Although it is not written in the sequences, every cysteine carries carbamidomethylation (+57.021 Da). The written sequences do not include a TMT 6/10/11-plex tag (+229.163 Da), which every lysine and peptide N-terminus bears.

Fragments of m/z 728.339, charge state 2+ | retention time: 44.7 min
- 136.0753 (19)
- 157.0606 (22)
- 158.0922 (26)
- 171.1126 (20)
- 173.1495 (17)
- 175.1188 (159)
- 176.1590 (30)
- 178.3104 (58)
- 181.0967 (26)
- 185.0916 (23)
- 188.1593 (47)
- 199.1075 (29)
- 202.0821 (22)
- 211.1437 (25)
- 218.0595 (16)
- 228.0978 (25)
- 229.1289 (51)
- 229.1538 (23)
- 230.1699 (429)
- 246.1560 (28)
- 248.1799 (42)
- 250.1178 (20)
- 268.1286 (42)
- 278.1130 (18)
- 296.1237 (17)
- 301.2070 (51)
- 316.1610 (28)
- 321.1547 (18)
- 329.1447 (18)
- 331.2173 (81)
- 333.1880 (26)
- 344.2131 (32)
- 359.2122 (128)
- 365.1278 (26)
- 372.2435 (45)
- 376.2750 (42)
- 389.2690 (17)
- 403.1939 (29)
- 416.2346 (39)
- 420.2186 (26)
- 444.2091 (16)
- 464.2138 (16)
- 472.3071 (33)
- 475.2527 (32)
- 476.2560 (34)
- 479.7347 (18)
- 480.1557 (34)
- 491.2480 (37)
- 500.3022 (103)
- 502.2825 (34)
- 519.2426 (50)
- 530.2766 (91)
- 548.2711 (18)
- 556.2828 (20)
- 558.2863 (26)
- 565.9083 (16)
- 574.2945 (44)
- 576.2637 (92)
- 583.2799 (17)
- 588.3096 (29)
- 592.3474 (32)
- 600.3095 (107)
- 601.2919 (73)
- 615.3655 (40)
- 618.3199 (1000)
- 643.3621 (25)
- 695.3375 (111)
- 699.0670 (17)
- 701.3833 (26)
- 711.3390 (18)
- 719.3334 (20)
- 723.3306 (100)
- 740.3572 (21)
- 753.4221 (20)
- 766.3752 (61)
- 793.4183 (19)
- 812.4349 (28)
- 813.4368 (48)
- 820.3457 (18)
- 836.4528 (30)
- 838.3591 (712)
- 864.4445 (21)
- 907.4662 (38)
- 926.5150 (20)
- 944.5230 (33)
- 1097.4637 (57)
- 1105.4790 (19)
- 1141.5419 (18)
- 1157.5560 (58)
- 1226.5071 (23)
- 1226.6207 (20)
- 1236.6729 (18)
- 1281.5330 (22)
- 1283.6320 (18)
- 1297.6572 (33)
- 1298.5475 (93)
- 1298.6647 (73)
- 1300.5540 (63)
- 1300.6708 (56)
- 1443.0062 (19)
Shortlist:
#1 ECGFDPTSSAR | almost certain, 99%
Calculated monoisotopic mass: 1454.6663 Da
Share of listed intensity explained: 62%
Ions assigned: 618.3199 is y6 | 838.3591 is b5 | 230.1699 is whole tag | 175.1188 is y1 | 359.2122 is b1 | 695.3375 is a4 | 600.3095 is y6-H2O | 723.3306 is b4 | 576.2637 is b3 | 331.2173 is a1 | 601.2919 is y6-NH3 | 1097.4637 is y10 | 229.1289 is y2-NH3 | 519.2426 is b2 | 491.2480 is a2 | 480.1557 is internal CGFD | 199.1075 is internal PT | 403.1939 is y4-NH3 | 316.1610 is y3-NH3 | 246.1560 is y2 | 365.1278 is internal CGF | 158.0922 is y1-NH3 | 181.0967 is internal PT-H2O | 420.2186 is y4 | 333.1880 is y3 | 719.3334 is precursor-H2O++ | 171.1126 is internal PT-CO | 1105.4790 is b8-H2O | 548.2711 is a3 | 820.3457 is b5-H2O | 444.2091 is internal PTSSA | 218.0595 is internal CG

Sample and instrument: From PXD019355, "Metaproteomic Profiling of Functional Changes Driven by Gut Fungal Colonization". This one is from Mus musculus. Conditions of this sample: material: jejunal tissue. Enzymatic digestion was performed using trypsin. Data were collected with HCD fragmentation on Orbitrap Fusion Lumos.